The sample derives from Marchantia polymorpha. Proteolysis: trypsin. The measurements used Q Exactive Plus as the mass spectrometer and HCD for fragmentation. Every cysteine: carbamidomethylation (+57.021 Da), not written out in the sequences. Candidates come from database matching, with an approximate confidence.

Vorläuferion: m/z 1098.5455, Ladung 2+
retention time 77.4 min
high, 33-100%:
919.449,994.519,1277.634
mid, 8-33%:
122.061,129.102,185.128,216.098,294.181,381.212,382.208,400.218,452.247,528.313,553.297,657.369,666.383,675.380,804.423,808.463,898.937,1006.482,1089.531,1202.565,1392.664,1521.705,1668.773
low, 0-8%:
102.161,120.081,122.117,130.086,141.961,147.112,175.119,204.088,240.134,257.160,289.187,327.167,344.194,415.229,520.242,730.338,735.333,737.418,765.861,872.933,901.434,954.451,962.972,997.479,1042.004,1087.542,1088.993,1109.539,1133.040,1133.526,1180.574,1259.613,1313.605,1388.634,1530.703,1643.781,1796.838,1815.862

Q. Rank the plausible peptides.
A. LASQKFEDPADGEAALTASFK [confident, 99%]

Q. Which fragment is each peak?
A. 147.112: y1 | 294.181: y2 | 381.212: y3 | 452.247: y4 | 553.297: y5 | 666.383: y6 | 737.418: y7 | 808.463: y8 | 994.519: y10 | 1109.539: y11 | 1180.574: y12 | 1277.634: y13 | 1392.664: y14 | 1521.705: y15 | 1668.773: y16 | 898.937: y17 2+ | 962.972: y18 2+ | 1006.482: y19 2+ | 1042.004: y20 2+ | 185.128: b2 | 400.218: b4 | 528.313: b5 | 675.380: b6 | 804.423: b7 | 919.449: b8 | 1087.542: b10 | 1202.565: b11 | 1388.634: b13 | 730.338: b14 2+ | 1530.703: b15 | 765.861: b15 2+ | 1643.781: b16 | 1815.862: b18 | 129.102: y1-H2O | 130.086: y1-NH3 | 954.451: y18-NH3 2+ | 997.479: y19-H2O 2+ | 382.208: b4-H2O | 657.369: b6-H2O | 901.434: b8-H2O | 1089.531: prec-H2O 2+ | 216.098: SQ internal | 257.160: QK internal | 344.194: SQK internal | 415.229: ASQK internal | 520.242: KFED internal | 120.081: immonium F